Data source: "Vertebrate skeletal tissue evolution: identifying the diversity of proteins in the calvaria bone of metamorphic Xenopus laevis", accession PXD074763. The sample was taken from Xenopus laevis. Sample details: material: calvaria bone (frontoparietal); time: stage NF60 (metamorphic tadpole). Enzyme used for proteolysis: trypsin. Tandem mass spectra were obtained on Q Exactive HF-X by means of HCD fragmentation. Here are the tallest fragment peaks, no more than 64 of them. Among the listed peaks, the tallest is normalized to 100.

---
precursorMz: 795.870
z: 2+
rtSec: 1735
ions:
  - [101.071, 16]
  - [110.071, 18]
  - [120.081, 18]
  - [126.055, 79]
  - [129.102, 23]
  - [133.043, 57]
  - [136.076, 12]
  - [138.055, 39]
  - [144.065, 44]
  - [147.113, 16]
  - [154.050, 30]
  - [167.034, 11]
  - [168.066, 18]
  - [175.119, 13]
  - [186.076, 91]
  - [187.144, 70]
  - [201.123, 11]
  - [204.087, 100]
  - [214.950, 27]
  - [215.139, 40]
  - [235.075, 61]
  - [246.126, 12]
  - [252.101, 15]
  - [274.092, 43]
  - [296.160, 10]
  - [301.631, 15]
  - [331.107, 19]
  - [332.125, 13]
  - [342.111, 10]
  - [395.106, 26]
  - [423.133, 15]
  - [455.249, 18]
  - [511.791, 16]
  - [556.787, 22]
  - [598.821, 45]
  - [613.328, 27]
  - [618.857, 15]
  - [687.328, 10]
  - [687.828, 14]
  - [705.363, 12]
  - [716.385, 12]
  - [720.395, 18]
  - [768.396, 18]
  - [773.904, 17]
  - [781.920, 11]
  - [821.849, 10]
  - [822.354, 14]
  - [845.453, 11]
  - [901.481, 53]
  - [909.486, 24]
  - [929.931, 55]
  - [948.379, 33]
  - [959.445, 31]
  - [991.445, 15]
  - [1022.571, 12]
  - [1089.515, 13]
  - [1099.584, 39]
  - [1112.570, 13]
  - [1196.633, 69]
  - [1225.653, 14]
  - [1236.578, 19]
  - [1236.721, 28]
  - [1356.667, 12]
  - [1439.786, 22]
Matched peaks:
m/z 129.102: y1-H2O
m/z 133.043: Imm-C(cam)
m/z 147.113: y1
m/z 235.075: b2
m/z 331.107: b3-CH4SO
m/z 395.106: b3
m/z 598.821: y11^2
m/z 705.363: y6
m/z 901.481: y8
m/z 1099.584: y10
m/z 1196.633: y11
m/z 1356.667: y12
Suggested sequence: SM(ox)C(cam)PPTPVGC(cam)ELVK, probability 90%
Mods: oxidation on M2, carbamidomethylation on C3 and carbamidomethylation on C10 | Elemental formula: C66H111N17O22S3 | Bonds covered: 6 of 13 | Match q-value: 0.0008 | Order not shown by the fragments: S1-M2, P5-T6, P7-V8, G9-V13